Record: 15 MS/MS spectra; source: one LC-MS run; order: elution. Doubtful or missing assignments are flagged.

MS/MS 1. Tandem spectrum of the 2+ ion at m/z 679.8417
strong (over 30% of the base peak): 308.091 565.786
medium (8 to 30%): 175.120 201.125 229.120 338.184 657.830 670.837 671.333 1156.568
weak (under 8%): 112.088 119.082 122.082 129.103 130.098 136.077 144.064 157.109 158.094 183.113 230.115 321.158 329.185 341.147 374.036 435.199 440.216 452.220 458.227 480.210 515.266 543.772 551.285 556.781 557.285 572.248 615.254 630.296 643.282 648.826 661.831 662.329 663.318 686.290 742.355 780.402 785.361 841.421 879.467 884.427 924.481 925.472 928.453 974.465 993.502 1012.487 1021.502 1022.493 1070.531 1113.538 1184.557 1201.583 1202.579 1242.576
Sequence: unidentified
Neutral mass: 1357.669 Da

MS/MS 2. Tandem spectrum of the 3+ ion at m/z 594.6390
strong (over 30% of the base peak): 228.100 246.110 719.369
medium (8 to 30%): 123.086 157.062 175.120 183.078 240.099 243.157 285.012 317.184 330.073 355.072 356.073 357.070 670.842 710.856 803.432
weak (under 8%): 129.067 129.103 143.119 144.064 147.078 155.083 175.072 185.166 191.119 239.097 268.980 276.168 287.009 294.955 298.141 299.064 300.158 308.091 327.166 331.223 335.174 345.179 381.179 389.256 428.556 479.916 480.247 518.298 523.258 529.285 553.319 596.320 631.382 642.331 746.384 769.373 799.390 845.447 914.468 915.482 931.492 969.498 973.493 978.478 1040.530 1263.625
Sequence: SSAVPGPEAAVANEGNRR
Posterior probability: 99%
Chemical formula: C72H120N26O27
Precursor error: +7.6 ppm
Matched intensity: 53%
Neutral mass: 1780.895 Da
Peptide ends: one end was not made by the enzyme
Ion assignments:
- 175.120: y1
- 331.223: y2
- 915.482: y8
- 529.285: y10++
- 642.331: y12++
- 670.842: y13++
- 719.369: y14++
- 175.072: b2
- 246.110: b3
- 345.179: b4
- 799.390: y7-NH3
- 969.498: y9-NH3
- 1040.530: y10-NH3
- 710.856: y14-NH3++
- 157.062: b2-H2O
- 228.100: b3-H2O
- 327.166: b4-H2O
- 147.078: a2
- 317.184: a4
- 155.083: int PG
- 298.141: int PEA
- 381.179: int PGPE
- 523.258: int PGPEAA

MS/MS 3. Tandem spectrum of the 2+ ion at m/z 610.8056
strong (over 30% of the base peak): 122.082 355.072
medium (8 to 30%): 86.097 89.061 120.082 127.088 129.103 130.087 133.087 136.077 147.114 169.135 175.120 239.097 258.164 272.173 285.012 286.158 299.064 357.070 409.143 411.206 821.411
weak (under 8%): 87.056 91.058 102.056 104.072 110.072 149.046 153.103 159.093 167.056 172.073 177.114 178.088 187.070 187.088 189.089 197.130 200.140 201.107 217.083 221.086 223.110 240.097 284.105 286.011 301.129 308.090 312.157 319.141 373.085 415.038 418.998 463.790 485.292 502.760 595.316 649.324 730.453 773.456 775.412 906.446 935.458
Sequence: VWNPEWHPR
Posterior probability: 65%
Competing matches: another sequence or form (confidence 35%)
Neutral mass: 1219.597 Da
Ion assignments:
- 175.120: y1
- 272.173: y2
- 595.316: y4
- 821.411: y6
- 411.206: y6++
- 935.458: y7
- 286.158: b2
- 258.164: a2
- 87.056: imm N
- 102.056: imm E
- 110.072: imm H
- 159.093: imm W

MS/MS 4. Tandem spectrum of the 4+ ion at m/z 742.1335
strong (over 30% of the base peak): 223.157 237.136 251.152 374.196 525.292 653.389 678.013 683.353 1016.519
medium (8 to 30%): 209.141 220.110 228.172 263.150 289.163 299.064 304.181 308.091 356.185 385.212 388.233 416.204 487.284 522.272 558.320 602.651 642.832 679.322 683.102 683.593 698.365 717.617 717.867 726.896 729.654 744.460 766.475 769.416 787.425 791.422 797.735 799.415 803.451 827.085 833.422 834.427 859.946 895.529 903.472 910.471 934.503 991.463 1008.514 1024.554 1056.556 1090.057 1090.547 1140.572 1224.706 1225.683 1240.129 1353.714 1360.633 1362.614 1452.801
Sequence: VHHIAQTFPESHEVESLEELKHVNR
Posterior probability: 75%
Competing matches: another sequence or form (confidence 25%)
Neutral mass: 2964.505 Da
Ion assignments:
- 289.163: y2
- 388.233: y3
- 525.292: y4
- 263.150: y4++
- 653.389: y5
- 766.475: y6
- 895.529: y7
- 1024.554: y8
- 1353.714: y11
- 1452.801: y12
- 726.896: y12++
- 791.422: y13++
- 859.946: y14++
- 903.472: y15++
- 602.651: y15+++
- 1016.519: y17++
- 678.013: y17+++
- 1090.057: y18++
- 1140.572: y19++
- 1240.129: y21++
- 827.085: y21+++
- 910.471: y23+++
- 683.102: y23++++
- 237.136: b2
- 374.196: b3
- 487.284: b4
- 558.320: b5
- 787.425: b7
- 934.503: b8
- 356.185: b3-H2O
- 769.416: b7-H2O
- 385.212: b7-H2O++
- 209.141: a2
- 223.157: int HI-CO
- 251.152: int HI
- 683.353: y23++++ iso1

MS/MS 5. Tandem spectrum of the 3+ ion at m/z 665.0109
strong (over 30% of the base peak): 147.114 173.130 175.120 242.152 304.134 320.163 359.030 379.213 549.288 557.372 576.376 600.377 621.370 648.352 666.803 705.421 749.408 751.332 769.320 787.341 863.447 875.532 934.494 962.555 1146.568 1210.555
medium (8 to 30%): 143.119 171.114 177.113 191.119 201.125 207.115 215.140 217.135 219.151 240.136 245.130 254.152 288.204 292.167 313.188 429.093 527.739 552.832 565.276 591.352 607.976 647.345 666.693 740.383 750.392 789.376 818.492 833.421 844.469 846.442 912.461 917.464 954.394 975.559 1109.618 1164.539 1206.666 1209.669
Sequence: SFAGHDTAPFSGLETSLKK
Posterior probability: 90%
Chemical formula: C89H137N23O29
Precursor error: +7.8 ppm
Matched intensity: 20%
Neutral mass: 1992.011 Da
Peptide ends: one end was not made by the enzyme
Ion assignments:
- 147.114: y1
- 576.376: y5
- 705.421: y6
- 818.492: y7
- 875.532: y8
- 962.555: y9
- 1109.618: y10
- 1206.666: y11
- 787.341: b8
- 769.320: b8-H2O
- 207.115: a2

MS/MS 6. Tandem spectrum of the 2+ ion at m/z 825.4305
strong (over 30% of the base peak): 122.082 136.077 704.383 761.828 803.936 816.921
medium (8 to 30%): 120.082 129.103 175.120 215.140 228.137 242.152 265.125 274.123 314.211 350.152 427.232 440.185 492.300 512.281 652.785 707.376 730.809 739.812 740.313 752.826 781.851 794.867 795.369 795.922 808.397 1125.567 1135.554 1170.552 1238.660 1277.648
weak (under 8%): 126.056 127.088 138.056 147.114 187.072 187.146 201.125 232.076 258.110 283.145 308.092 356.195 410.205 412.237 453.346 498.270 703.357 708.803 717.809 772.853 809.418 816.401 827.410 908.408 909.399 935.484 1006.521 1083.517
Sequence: [Carbamyl]-ALQAAEAEVAAHNRR
Posterior probability: 85%
Competing matches: another sequence or form (confidence 15%)
Chemical formula: C67H112N26O23
Precursor error: +4.3 ppm
Matched intensity: 28%
Neutral mass: 1648.846 Da
Ion assignments:
- 175.120: y1
- 412.237: y7++
- 512.281: y9++
- 228.137: b2
- 356.195: b3
- 427.232: b4
- 498.270: b5
- 707.376: y6-NH3
- 935.484: y8-NH3
- 1006.521: y9-NH3
- 1277.648: y12-NH3
- 703.357: y13-NH3++
- 410.205: b4-NH3
- 816.921: precursor-NH3++
- 242.152: int VAA

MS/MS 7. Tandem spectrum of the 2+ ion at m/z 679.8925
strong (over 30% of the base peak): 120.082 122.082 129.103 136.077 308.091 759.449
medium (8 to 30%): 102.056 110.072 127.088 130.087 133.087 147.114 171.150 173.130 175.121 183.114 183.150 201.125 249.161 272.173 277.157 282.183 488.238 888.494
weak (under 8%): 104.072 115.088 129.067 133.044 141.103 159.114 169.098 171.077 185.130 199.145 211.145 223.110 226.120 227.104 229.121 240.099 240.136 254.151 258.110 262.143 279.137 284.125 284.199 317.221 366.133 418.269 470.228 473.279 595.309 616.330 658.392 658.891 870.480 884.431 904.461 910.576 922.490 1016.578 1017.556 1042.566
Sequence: ISVK[Carbamyl]EPMLTGIK
Posterior probability: 90%
Chemical formula: C60H107N15O18S
Precursor error: +4.8 ppm
Matched intensity: 29%
Neutral mass: 1357.770 Da
Ion assignments:
- 147.114: y1
- 317.221: y3
- 418.269: y4
- 759.449: y7
- 888.494: y8
- 201.125: b2
- 1042.566: b9
- 129.103: y1-H2O
- 130.087: y1-NH3
- 870.480: y8-H2O
- 183.114: b2-H2O
- 282.183: b3-H2O
- 173.130: a2
- 102.056: imm E

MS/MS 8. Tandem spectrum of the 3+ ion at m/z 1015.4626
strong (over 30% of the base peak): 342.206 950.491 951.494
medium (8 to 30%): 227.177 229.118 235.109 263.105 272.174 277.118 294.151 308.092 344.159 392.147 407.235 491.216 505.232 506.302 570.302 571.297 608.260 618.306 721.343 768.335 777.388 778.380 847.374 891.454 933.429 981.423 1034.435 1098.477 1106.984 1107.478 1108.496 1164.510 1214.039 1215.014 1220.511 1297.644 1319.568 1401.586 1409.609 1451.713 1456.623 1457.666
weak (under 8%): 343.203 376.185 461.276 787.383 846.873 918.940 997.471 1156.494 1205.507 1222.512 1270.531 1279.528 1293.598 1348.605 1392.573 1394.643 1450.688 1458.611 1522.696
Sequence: IIDFEVDSFNGDHVHVGEHEFNYHST
Posterior probability: 90%
Chemical formula: C136H186N36O45
Precursor error: +9.4 ppm
Matched intensity: 36%
Neutral mass: 3043.366 Da
Peptide ends: one end was not made by the enzyme
Ion assignments:
- 344.159: y3
- 768.335: y6
- 1034.435: y8
- 1220.511: y10
- 1319.568: y11
- 1456.623: y12
- 846.873: y14++
- 1106.984: y19++
- 1164.510: y20++
- 1214.039: y21++
- 1409.609: y24++
- 227.177: b2
- 342.206: b3
- 618.306: b5
- 981.423: y17-NH3++
- 1098.477: y19-NH3++
- 1205.507: y21-NH3++
- 997.471: b18-NH3++
- 1522.696: precursor++
- 392.147: int DFE
- 491.216: int DFEV
- 505.232: int IDFE
- 847.374: y14++ iso1
- 1107.478: y19++ iso1

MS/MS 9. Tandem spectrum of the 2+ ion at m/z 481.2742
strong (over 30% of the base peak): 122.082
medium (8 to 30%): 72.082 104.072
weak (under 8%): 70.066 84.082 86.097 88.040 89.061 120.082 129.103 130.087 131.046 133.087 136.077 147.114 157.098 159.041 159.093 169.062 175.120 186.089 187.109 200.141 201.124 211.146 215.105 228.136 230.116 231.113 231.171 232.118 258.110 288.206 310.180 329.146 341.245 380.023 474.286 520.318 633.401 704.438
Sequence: [Carbamyl]-DVALPLYK
Posterior probability: 75%
Competing matches: another sequence or form (confidence 25%)
Neutral mass: 960.534 Da
Ion assignments:
- 147.114: y1
- 310.180: y2
- 520.318: y4
- 633.401: y5
- 704.438: y6
- 159.041: b1
- 258.110: b2
- 329.146: b3
- 129.103: y1-H2O
- 130.087: y1-NH3
- 131.046: a1
- 230.116: a2
- 70.066: imm P
- 72.082: imm V
- 84.082: imm K-NH3
- 86.097: imm L/I
- 88.040: imm D
- 136.077: imm Y

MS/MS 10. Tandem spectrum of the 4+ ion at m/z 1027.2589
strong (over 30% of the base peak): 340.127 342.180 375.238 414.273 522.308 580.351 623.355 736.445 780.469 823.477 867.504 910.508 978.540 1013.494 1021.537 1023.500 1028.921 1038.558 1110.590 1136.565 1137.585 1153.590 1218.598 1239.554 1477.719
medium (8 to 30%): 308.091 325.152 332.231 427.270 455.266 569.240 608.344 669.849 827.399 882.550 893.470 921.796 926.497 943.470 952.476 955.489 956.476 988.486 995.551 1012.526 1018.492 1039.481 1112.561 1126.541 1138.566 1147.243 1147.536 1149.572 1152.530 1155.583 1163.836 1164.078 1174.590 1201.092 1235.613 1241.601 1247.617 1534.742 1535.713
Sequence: LNNLAVFHEGKDIESQLNLHYGSNC[Carbamidomethyl]VDQSSITFK[Carbamyl]GK
Posterior probability: 35%
Competing matches: another sequence or form (confidence 65%)
Neutral mass: 4105.006 Da
Ion assignments:
- 375.238: y3
- 522.308: y4
- 623.355: y5
- 736.445: y6
- 823.477: y7
- 910.508: y8
- 1038.558: y9
- 1153.590: y10
- 342.180: b3
- 455.266: b4
- 669.849: b12++
- 1534.742: b27++
- 1023.500: b27+++
- 893.470: y8-NH3
- 1021.537: y9-NH3
- 1136.565: y10-NH3
- 325.152: b3-NH3
- 608.344: b6-NH3
- 427.270: a4

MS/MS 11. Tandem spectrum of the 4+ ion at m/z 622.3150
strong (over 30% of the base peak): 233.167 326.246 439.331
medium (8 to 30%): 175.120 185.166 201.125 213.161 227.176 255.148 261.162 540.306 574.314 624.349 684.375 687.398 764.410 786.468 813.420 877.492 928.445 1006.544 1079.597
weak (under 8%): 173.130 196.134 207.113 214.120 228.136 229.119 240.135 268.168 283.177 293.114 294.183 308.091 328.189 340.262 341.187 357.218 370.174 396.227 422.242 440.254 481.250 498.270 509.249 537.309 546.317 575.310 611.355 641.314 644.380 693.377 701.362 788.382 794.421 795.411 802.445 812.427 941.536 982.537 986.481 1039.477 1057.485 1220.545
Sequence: FISGLNHLAALEYEDSDIKDVH
Posterior probability: 90%
Chemical formula: C111H168N28O37
Precursor error: +7.4 ppm
Matched intensity: 28%
Neutral mass: 2485.231 Da
Peptide ends: one end was not made by the enzyme
Ion assignments:
- 255.148: y2
- 370.174: y3
- 498.270: y4
- 611.355: y5
- 813.420: y7
- 928.445: y8
- 1057.485: y9
- 1220.545: y10
- 261.162: b2
- 481.250: y4-NH3
- 795.411: y7-H2O
- 1039.477: y9-H2O
- 1006.544: b10-H2O
- 986.481: b18-NH3++
- 233.167: a2
- 357.218: int DIK

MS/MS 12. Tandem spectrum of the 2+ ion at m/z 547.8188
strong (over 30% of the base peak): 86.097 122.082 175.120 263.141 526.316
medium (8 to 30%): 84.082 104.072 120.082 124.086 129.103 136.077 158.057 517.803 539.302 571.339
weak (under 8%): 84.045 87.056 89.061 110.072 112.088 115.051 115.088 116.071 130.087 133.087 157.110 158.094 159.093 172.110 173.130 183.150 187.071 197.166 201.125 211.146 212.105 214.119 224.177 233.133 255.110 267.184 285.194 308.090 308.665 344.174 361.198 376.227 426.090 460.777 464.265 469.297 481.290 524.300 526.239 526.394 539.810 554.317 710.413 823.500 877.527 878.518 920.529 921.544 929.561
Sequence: [Carbamyl]-NPLRPLWR
Posterior probability: 85%
Competing matches: another sequence or form (confidence 15%)
Chemical formula: C50H79N17O11
Precursor error: +7.8 ppm
Matched intensity: 29%
Neutral mass: 1093.623 Da
Ion assignments:
- 175.120: y1
- 361.198: y2
- 571.339: y4
- 469.297: y7++
- 158.057: b1
- 255.110: b2
- 524.300: b4
- 157.110: y1-H2O
- 158.094: y1-NH3
- 344.174: y2-NH3
- 554.317: y4-NH3
- 710.413: y5-NH3
- 823.500: y6-NH3
- 460.777: y7-NH3++
- 539.302: precursor-NH3++
- 86.097: imm L/I
- 87.056: imm N
- 112.088: imm R-NH3
- 159.093: imm W

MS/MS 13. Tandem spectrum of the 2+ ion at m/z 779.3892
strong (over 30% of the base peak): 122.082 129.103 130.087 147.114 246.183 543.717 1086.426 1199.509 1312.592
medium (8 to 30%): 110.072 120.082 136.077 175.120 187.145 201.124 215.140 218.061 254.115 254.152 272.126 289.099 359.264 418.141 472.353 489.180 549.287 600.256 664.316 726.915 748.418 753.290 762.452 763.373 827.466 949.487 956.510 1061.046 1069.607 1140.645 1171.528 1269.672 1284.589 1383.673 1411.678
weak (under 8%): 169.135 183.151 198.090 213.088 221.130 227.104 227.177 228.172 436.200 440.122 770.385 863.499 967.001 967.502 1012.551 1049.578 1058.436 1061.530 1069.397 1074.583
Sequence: C[Carbamidomethyl]GAEAIEFGEILVK plus a sodium ion in place of a proton (+21.982 Da), site not determined
Posterior probability: 90%
Neutral mass: 1556.764 Da
Ion assignments:
- 147.114: y1
- 246.183: y2
- 359.264: y3
- 472.353: y4
- 827.466: y7
- 956.510: y8
- 1069.607: y9
- 1140.645: y10
- 1269.672: y11
- 218.061: b2
- 289.099: b3
- 418.141: b4
- 489.180: b5
- 1086.426: b10
- 1199.509: b11
- 1312.592: b12
- 1411.678: b13
- 129.103: y1-H2O
- 130.087: y1-NH3
- 228.172: y2-H2O
- 1058.436: a10
- 1383.673: a13
- 770.385: precursor-H2O++
- 227.177: int IL
- 254.115: int AEA-H2O
- 272.126: int AEA
- 120.082: imm F

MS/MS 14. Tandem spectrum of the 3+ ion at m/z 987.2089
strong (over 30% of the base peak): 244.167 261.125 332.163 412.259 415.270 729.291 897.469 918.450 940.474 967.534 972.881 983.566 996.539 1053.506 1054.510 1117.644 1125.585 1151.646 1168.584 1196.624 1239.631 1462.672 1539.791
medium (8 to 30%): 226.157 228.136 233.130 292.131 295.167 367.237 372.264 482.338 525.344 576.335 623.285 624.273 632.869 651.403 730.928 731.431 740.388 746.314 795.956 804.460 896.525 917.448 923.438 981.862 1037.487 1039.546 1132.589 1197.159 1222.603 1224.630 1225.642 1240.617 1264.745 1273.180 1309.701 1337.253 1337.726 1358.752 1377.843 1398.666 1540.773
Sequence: LALNLKENSPALLTELAEVC[Carbamidomethyl]EHVK[Carbamyl]PK
Posterior probability: 85%
Competing matches: another sequence or form (confidence 15%)
Chemical formula: C130H219N35O41S
Precursor error: +6.8 ppm
Matched intensity: 36%
Neutral mass: 2958.605 Da
Ion assignments:
- 244.167: y2
- 415.270: y3
- 651.403: y5
- 940.474: y7
- 1039.546: y8
- 1168.584: y9
- 1239.631: y10
- 412.259: b4
- 525.344: b5
- 896.525: b8
- 983.566: b9
- 1151.646: b11
- 576.335: b11++
- 1264.745: b12
- 632.869: b12++
- 804.460: b15++
- 1273.180: b23++
- 226.157: y2-H2O
- 923.438: y7-NH3
- 1222.603: y10-NH3
- 730.928: b14-H2O++
- 731.431: b14-NH3++
- 795.956: b15-NH3++

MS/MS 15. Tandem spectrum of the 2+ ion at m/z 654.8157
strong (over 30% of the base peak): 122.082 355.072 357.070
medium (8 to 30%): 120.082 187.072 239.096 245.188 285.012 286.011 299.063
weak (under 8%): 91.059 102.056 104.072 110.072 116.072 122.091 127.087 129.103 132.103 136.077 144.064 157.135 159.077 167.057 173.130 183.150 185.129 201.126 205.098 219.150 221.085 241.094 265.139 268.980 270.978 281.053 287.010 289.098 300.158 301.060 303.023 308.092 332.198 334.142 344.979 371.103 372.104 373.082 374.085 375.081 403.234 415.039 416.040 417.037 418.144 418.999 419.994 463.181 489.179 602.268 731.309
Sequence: C[Carbamidomethyl]GAEAIEFGEIL
Posterior probability: 85%
Competing matches: another sequence or form (confidence 15%)
Chemical formula: C57H89N13O20S
Precursor error: +7.7 ppm
Matched intensity: 10%
Neutral mass: 1307.617 Da
Peptide ends: one end was not made by the enzyme
Ion assignments:
- 132.103: y1
- 245.188: y2
- 289.098: b3
- 418.144: b4
- 489.179: b5
- 602.268: b6
- 731.309: b7
- 102.056: imm E
- 120.082: imm F

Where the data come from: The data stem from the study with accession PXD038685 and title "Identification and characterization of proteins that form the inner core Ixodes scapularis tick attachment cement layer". The study covers Ixodes scapularis and Oryctolagus cuniculus. The study identifies proteins forming the inner core layer of Ixodes scapularis attachment cement, aiming to find targets whose disruption would prevent tick feeding. Cement was isolated by laser-capture microdissection from cryosections of rabbit skin biopsies at sites where adult female ticks had been attached for 6 h or 24 h, and proteins were identified by LC-MS/MS, with unfed tick mouthparts used for comparison. Sample details: extract: urea protein extract, trypsin digest. Protease used: trypsin. Mass spectrometer used: Q Exactive HF.